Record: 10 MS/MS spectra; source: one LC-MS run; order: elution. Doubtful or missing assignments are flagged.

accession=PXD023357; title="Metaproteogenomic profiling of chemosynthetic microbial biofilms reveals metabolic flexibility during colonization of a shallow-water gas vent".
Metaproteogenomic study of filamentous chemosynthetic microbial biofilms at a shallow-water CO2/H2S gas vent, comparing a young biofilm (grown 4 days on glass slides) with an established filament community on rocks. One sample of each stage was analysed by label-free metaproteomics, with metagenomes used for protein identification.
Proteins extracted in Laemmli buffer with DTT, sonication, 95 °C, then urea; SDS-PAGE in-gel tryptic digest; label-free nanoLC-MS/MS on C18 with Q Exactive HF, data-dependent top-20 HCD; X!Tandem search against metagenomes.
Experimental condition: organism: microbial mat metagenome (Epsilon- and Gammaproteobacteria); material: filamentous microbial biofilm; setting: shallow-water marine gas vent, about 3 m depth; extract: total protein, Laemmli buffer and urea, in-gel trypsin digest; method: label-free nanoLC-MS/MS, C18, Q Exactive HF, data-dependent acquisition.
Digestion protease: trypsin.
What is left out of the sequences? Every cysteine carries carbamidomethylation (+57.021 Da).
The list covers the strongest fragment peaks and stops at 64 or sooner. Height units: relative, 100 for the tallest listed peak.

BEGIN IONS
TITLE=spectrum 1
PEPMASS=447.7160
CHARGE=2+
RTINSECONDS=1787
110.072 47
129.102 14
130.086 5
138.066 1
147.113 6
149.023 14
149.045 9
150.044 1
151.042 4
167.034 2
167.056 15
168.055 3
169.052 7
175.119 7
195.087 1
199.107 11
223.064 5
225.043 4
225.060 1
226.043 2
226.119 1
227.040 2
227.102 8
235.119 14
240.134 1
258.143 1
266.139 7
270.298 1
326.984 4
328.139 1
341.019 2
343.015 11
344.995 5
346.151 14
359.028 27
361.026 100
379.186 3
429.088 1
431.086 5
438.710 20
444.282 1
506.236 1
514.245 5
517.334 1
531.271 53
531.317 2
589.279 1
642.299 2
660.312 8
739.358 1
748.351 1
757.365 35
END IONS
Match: HPEPGAMR
How sure: high, 98%
Modifications: none | Calculated mass: 893.4178 Da | Explained intensity: 47%
Peak identities:
110.072: H immonium
175.119: y1
199.107: internal PE-CO
226.119: internal PGA
227.102: internal PE
235.119: b2
266.139: y5²⁺
346.151: b3-H2O
379.186: y7²⁺
438.710: p-H2O²⁺
514.245: y5-NH3
531.271: y5
642.299: y6-H2O
660.312: y6
739.358: y7-H2O
757.365: y7

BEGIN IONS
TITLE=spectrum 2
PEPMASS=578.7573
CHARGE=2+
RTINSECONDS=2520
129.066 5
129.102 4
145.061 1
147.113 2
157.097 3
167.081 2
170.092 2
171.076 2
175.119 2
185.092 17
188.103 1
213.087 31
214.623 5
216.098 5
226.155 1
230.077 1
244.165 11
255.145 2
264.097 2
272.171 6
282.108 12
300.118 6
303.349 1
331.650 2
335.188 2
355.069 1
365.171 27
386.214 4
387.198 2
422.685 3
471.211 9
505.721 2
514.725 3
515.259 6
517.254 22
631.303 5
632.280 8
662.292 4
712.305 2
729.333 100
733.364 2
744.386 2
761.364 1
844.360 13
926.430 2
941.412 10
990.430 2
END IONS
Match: AGSPDPDMNPR
How sure: high, 99%
Modifications: none | Calculated mass: 1155.4979 Da | Explained intensity: 83%
Peak identities:
129.066: b2
145.061: internal GS
157.097: internal SP-CO
167.081: internal SP-H2O
175.119: y1
185.092: internal SP
188.103: a3
213.087: internal PD
216.098: b3
255.145: y2-NH3
272.171: y2
282.108: internal SPD-H2O
300.118: internal SPD
365.171: y6²⁺
386.214: y3
422.685: y7²⁺
471.211: y8²⁺
505.721: y9-H2O²⁺
514.725: y9²⁺
517.254: y4
632.280: y5
712.305: y6-NH3
729.333: y6
844.360: y7
941.412: y8

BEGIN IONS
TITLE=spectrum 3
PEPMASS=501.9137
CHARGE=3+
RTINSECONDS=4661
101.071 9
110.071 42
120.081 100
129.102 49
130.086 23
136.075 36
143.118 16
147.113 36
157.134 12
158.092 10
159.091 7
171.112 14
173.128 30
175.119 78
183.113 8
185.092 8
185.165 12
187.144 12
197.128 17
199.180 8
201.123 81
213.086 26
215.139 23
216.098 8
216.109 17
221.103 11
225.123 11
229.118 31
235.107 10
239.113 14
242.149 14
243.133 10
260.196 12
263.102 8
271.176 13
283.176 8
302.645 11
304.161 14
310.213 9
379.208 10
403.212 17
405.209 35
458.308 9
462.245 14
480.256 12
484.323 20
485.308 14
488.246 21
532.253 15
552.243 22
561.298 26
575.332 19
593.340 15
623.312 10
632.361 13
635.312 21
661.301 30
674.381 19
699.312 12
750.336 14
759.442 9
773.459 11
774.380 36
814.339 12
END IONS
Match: LQHTLPDFM[+15.9949]TER
How sure: high, 99%
Modifications: oxidation on M9 | Calculated mass: 1502.7188 Da | Explained intensity: 39%
Peak identities:
101.071: Q immonium
110.071: H immonium
120.081: F immonium
158.092: y1-NH3
175.119: y1
225.123: b2-NH3
242.149: b2
304.161: y2
379.208: b3
403.212: b7²⁺
405.209: y3
462.245: b4-H2O
480.256: b4
488.246: y4-CH4SO
552.243: y4
575.332: b5-H2O
593.340: b5
635.312: y5-CH4SO
699.312: y5
750.336: y6-CH4SO
814.339: y6

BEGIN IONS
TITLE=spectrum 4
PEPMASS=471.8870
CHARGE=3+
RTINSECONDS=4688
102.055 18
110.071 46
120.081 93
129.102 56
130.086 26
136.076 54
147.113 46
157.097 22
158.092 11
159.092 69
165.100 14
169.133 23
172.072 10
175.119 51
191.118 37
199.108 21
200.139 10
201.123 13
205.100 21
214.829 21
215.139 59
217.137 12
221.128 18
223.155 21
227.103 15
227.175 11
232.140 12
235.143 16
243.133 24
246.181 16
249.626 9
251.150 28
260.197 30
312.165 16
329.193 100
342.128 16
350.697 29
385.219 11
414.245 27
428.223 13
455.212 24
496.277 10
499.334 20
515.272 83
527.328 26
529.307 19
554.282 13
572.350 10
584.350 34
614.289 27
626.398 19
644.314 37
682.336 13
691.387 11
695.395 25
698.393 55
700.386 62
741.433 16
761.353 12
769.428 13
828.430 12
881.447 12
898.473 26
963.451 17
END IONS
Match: AFTMTTFGESHGK
How sure: fairly high, 90%
Modifications: none | Calculated mass: 1412.6395 Da | Explained intensity: 22%
Peak identities:
102.055: E immonium
110.071: H immonium
120.081: F immonium
129.102: y1-H2O
130.086: y1-NH3
147.113: y1
191.118: a2
428.223: y4
614.289: y6
761.353: y7
963.451: y9
Likely co-fragmented peptide: RIGSIGNAEWPGR, charge 3, m/z 471.58; its peaks: y1 175.119, y2 232.140, y3 329.193, b4 414.245, y4 515.272, b5 527.328, b6 584.350, y5 644.314, b7 698.393, b8 769.428, b9 898.473

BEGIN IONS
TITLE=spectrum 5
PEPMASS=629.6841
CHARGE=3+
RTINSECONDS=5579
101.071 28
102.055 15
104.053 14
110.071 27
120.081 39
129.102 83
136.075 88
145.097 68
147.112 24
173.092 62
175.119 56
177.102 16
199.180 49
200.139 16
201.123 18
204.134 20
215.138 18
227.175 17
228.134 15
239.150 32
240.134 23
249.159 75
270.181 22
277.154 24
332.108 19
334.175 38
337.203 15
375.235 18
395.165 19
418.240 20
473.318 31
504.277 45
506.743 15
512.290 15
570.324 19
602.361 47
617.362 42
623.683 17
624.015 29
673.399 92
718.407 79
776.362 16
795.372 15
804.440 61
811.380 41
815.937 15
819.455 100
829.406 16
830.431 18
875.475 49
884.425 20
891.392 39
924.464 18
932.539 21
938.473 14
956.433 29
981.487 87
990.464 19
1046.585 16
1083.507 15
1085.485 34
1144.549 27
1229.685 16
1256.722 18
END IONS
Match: QKMDKPLNITTIETVR
How sure: high, 99%
Modifications: none | Calculated mass: 1886.0295 Da | Explained intensity: 29%
Peak identities:
101.071: a1
102.055: E immonium
104.053: M immonium
120.081: b2-H2O²⁺
175.119: y1
239.150: b2-H2O
240.134: b2-NH3
375.235: y3
504.277: y4
617.362: y5
623.683: p-H2O³⁺
624.015: p-H2O³⁺ M+1
718.407: y6
815.937: y14²⁺
819.455: y7
932.539: y8
938.473: b8-NH3
1046.585: y9
1256.722: y11
Likely co-fragmented peptide: EQHFITGAQAMAEAVKR, charge 3, m/z 629.66; its peaks: b3 395.165, y4 473.318, y5 602.361, y6 673.399, y7 804.440, y8 875.475, b8 884.425

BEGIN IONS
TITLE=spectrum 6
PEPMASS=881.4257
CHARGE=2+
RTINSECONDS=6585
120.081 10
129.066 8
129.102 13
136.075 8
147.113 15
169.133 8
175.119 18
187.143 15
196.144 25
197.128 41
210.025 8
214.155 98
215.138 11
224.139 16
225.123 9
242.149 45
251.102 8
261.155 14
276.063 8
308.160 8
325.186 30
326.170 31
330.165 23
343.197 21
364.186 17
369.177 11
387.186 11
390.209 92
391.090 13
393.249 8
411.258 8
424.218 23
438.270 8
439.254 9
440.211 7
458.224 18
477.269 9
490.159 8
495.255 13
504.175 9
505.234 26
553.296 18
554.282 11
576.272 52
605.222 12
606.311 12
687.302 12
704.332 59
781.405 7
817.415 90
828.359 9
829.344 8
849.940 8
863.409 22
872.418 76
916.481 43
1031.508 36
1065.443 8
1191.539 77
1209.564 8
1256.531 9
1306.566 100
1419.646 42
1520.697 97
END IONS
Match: QITLDCDVLQADGGTR
How sure: high, 99%
Modifications: only the fixed ones | Calculated mass: 1760.8363 Da | Explained intensity: 79%
Peak identities:
175.119: y1
187.143: internal IT-CO
197.128: internal IT-H2O
214.155: a2
215.138: internal IT
224.139: b2-H2O
225.123: b2-NH3
242.149: b2
276.063: internal DC
325.186: b3-H2O
326.170: b3-NH3
330.165: internal TLD
343.197: b3
390.209: y4
391.090: internal DCD
438.270: b4-H2O
439.254: b4-NH3
490.159: internal DCDV
504.175: internal LDCD
505.234: y5
553.296: b5-H2O
554.282: b5-NH3
576.272: y6
687.302: y7-NH3
704.332: y7
817.415: y8
828.359: b7-H2O
829.344: b7-NH3
872.418: p-H2O²⁺
916.481: y9
1031.508: y10
1191.539: y11
1306.566: y12
1419.646: y13
1520.697: y14

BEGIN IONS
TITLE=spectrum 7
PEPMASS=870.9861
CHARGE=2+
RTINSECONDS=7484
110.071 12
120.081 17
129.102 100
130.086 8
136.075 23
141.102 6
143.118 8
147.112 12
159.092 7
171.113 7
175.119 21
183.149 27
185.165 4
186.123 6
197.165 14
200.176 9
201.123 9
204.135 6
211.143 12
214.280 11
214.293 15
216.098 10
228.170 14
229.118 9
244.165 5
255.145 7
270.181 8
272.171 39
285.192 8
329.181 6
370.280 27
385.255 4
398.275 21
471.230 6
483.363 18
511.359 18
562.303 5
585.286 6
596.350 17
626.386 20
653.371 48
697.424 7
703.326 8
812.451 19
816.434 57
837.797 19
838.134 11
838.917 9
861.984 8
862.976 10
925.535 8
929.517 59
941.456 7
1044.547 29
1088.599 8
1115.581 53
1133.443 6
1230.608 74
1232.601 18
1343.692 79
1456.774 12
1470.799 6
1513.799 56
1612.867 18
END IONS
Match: KVGILDADIYGPNIPR
How sure: low, 55%
Alternative assignments: KVGLLDADIYGPNIPR, low, 40%
Peak identities for the first candidate:
136.075: Y immonium
143.118: internal GI-CO
171.113: internal GI
175.119: y1
200.176: a2
201.123: internal LD-CO
211.143: b2-NH3
228.170: b2
229.118: internal LD
255.145: y2-NH3
270.181: internal VGI
272.171: y2
285.192: b3
370.280: a4
385.255: y3
398.275: b4
483.363: a5
511.359: b5
596.350: y5
626.386: b6
653.371: y6
697.424: b7
812.451: b8
816.434: y7
861.984: p-H2O²⁺
925.535: b9
929.517: y8
1044.547: y9
1088.599: b10
1115.581: y10
1230.608: y11
1343.692: y12
1456.774: y13
1513.799: y14
1612.867: y15

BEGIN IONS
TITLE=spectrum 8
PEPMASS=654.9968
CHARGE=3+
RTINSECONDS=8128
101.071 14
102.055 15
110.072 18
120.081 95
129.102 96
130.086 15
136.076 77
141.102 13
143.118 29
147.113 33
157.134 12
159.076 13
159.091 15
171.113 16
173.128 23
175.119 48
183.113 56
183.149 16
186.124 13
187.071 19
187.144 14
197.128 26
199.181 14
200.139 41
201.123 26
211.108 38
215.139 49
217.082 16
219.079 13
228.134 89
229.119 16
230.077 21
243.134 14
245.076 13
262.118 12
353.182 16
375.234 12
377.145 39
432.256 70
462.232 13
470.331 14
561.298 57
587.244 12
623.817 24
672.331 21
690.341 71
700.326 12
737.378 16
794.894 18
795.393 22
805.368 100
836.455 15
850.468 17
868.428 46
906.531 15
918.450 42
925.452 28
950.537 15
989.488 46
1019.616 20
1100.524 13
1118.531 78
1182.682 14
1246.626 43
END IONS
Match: LNFDNIKEALDEEGSLR
How sure: high, 99%
Modifications: none | Calculated mass: 1961.9694 Da | Explained intensity: 67%
Peak identities:
102.055: E immonium
120.081: F immonium
159.076: internal EG-CO
173.128: internal SL-CO
175.119: y1
183.113: internal SL-H2O
187.071: internal EG
200.139: a2
201.123: internal SL
211.108: b2-NH3
217.082: internal DE-CO
228.134: b2
229.119: internal LD
230.077: internal DN
245.076: internal DE
262.118: internal NF
375.234: y3
377.145: internal NFD
432.256: y4
561.298: y5
587.244: b5-NH3
623.817: y11²⁺
672.331: y6-H2O
690.341: y6
700.326: b6-NH3
737.378: y13²⁺
794.894: y14²⁺
795.393: y14²⁺ M+1
805.368: y7
868.428: y15²⁺
918.450: y8
925.452: y16²⁺
989.488: y9
1100.524: y10-H2O
1118.531: y10
1246.626: y11

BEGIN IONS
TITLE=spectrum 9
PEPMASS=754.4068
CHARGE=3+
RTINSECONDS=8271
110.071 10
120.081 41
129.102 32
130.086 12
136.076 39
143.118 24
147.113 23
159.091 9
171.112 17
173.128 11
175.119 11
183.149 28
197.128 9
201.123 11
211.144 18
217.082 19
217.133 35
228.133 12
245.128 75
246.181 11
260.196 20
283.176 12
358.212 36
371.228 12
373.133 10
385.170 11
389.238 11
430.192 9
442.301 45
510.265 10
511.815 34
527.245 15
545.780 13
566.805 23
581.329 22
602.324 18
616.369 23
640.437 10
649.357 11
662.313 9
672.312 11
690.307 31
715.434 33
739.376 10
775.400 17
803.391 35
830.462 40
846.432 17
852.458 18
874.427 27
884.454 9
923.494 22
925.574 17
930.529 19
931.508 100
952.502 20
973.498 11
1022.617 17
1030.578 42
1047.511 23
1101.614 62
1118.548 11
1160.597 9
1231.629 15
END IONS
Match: FPIPGKEDYIAVTDVNLEIK
How sure: high, 99%
Modifications: none | Calculated mass: 2260.1991 Da | Explained intensity: 65%
Peak identities:
120.081: F immonium
129.102: y1-H2O
130.086: y1-NH3
136.076: Y immonium
143.118: internal AV-CO
147.113: y1
171.112: internal AV
173.128: internal VT-CO
183.149: internal PI-CO
201.123: internal VT
211.144: internal PI
217.082: internal TD
217.133: a2
228.133: internal NL
245.128: b2
260.196: y2
283.176: internal PGK
358.212: b3
371.228: y3-H2O
389.238: y3
430.192: internal GKED
527.245: internal PGKED
616.369: y5
690.307: internal PGKEDY
715.434: y6
830.462: y7
884.454: b8
931.508: y8
952.502: y17²⁺
1030.578: y9
1047.511: b9
1101.614: y10
1160.597: b10
1231.629: b11

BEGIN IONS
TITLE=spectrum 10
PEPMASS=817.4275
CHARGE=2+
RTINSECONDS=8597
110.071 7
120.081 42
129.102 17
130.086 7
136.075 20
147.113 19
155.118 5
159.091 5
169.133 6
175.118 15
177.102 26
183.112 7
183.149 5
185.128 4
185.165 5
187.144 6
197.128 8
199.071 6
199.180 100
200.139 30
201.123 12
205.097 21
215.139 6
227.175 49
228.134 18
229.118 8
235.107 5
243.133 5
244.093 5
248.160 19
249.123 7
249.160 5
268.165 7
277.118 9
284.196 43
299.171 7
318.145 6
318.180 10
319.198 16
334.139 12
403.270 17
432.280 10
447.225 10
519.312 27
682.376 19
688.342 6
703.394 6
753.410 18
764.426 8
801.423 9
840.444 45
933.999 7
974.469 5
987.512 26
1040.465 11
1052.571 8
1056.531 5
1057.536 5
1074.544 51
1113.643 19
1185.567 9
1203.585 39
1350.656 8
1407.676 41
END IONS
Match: LLGFESFSAYSLATK
How sure: high, 99%
Modifications: none | Calculated mass: 1632.8399 Da | Explained intensity: 74%
Peak identities:
120.081: F immonium
129.102: y1-H2O
130.086: y1-NH3
136.075: Y immonium
147.113: y1
177.102: internal GF-CO
183.112: internal SL-H2O
185.128: internal LA
199.180: a2
201.123: internal SL
205.097: internal GF
227.175: b2
235.107: internal SF
248.160: y2
249.123: internal FE-CO
277.118: internal FE
284.196: b3
318.180: internal LGF
319.198: y3
334.139: internal GFE
432.280: y4
447.225: internal LGFE
519.312: y5
682.376: y6
753.410: y7
840.444: y8
987.512: y9
1056.531: y10-H2O
1057.536: y10-H2O M+1
1074.544: y10
1185.567: y11-H2O
1203.585: y11
1350.656: y12
1407.676: y13